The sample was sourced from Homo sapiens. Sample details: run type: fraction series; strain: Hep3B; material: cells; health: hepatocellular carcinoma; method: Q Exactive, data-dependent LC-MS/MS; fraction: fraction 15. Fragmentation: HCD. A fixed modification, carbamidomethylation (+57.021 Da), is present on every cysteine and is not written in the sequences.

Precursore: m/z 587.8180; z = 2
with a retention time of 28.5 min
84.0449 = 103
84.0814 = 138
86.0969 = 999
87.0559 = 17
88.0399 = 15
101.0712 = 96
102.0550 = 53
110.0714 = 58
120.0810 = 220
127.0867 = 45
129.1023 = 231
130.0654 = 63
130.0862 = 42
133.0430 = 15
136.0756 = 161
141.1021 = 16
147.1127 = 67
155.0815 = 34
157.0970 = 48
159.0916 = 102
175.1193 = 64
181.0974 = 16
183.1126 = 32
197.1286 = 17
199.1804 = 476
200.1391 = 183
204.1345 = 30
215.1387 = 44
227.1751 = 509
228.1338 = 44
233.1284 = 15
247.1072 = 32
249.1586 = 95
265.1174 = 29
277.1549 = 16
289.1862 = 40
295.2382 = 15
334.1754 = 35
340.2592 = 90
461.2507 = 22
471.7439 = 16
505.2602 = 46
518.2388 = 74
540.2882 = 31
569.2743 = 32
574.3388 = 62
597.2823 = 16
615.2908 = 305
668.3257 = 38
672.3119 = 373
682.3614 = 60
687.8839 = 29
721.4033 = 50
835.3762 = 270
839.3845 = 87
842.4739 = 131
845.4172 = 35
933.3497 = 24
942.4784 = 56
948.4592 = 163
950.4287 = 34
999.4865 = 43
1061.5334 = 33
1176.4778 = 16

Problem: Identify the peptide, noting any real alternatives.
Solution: ILLYGPPGCGK - 0.99

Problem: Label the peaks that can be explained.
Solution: 84.08 (immonium K-17) | 86.10 (immonium L/I) | 127.09 (int(GP-28)) | 129.10 (y1-18) | 130.09 (y1-17) | 133.04 (immonium C(cam)) | 136.08 (immonium Y) | 147.11 (y1) | 155.08 (int(GP)) | 199.18 (a2) | 204.13 (y2) | 227.18 (b2) | 249.16 (int(LY-28)) | 277.15 (int(LY)) | 334.18 (int(LYG)) | 340.26 (b3) | 518.24 (y5) | 615.29 (y6) | 672.31 (y7) | 835.38 (y8) | 948.46 (y9)

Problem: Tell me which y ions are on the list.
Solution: y1, y2, y5, y6, y7, y8 and y9.